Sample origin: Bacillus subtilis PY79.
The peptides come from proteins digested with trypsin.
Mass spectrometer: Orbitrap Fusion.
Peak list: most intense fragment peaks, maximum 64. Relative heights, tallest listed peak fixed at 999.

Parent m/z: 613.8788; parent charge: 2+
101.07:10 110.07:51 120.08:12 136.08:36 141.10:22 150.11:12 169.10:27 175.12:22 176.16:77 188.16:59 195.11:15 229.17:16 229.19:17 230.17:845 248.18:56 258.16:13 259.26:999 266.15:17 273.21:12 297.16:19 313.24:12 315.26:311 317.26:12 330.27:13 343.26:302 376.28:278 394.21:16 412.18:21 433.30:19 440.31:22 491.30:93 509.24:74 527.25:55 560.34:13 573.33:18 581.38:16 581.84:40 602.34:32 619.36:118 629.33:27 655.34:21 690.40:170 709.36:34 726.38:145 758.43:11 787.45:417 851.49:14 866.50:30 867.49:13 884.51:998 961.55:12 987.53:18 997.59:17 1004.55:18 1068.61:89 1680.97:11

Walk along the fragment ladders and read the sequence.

Given a precursor m/z of 613.8788 and a charge of 2+, the neutral mass equals 1225.743 Da.

y series, C-terminal residue first, counted from water plus a proton (19.018):
y1 376.28: +357.26 = K(+229.16)
y2 491.30: +115.02 = D
y3 619.36: +128.06 = Q
y4 690.40: +71.04 = A
y5 787.45: +97.05 = P
y6 884.51: +97.06 = P
The whole peptide (MH+) lies 342.24 above the last y ion, matching L/I with the terminal +229.16

Series: b; read from: N-terminus; start: a proton (1.007):
b1 343.26: +342.25 = L/I with the terminal +229.16
b2 440.31: +97.05 = P
b(n) 851.49: +411.18 = a gap that this step does not resolve
From the end of the b ladder to the whole peptide (MH+, less water): 357.25 = K(+229.16)

The spectrum matches [TMT6plex]-LPPAQDK[TMT6plex], whose calculated mass is 1225.744 Da. The masses do not tell L from I, so that choice is not read from the ladders.

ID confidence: firm
Interpreted peaks: {"imm Q": 101.07, "internal PA-CO": 141.10, "internal PA": 169.10, "internal PP": 195.11, "tag ion": 230.17, "internal PPA": 266.15, "internal PAQ": 297.16, "a1": 315.26, "b1": 343.26, "y1": 376.28, "internal PPAQ": 394.21, "internal PAQD": 412.18, "b2": 440.31, "y2": 491.30, "internal PPAQD": 509.24, "y3-NH3": 602.34, "y3": 619.36, "y4": 690.40, "y5": 787.45, "b6": 851.49, "y6-H2O": 866.50, "y6-NH3": 867.49, "y6": 884.51}